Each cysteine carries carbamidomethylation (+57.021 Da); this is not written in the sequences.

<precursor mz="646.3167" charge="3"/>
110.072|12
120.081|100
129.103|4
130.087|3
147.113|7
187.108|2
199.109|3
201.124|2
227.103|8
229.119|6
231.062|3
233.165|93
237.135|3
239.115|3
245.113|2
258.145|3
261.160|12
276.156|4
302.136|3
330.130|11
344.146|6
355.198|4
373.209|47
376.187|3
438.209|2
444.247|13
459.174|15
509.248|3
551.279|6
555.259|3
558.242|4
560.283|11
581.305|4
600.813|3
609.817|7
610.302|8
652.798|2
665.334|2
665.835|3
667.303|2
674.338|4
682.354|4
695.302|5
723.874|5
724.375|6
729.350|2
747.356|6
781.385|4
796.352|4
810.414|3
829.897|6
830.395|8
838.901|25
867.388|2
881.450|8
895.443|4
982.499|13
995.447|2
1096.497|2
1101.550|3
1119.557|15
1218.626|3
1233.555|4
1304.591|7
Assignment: FIDDVEVHTAQTHAPEK, 90%
Modifications: none | Share of listed intensity explained: 90% | Bonds covered: 16 of 16 | Neutral mass: 1935.928 Da | Specificity: one end was not made by the enzyme | Residues the ladder does not order: none
Assignments: 110.072 H immonium, 120.081 F immonium, 129.103 y1-H2O, 130.087 y1-NH3, 147.113 y1, 187.108 y3^2, 199.109 int PE-CO, 201.124 int ID-CO, 227.103 int PE, 229.119 int ID, 231.062 int DD, 233.165 a2, 237.135 int VH, 239.115 int HT, 258.145 y2-H2O, 261.160 b2, 276.156 y2, 330.130 int DDV, 344.146 int IDD, 355.198 y3-H2O, 373.209 y3, 376.187 b3, 438.209 int HTAQ, 444.247 y4, 459.174 int DDVE, 551.279 y10-H2O^2, 560.283 y10^2, 581.305 y5, 600.813 y11-H2O^2, 609.817 y11^2, 665.334 y6-NH3, 674.338 y12^2, 682.354 y6, 723.874 y13^2, 724.375 y13^2+i, 747.356 b13^2, 781.385 y14^2, 810.414 y7, 829.897 y15-H2O^2, 830.395 y15-H2O^2+i, 838.901 y15^2, 881.450 y8, 895.443 y16^2, 982.499 y9, 1101.550 y10-H2O, 1119.557 y10, 1218.626 y11

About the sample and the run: Sample: Homo sapiens. The digest was prepared with trypsin. Recorded with HCD fragmentation (instrument: Q Exactive).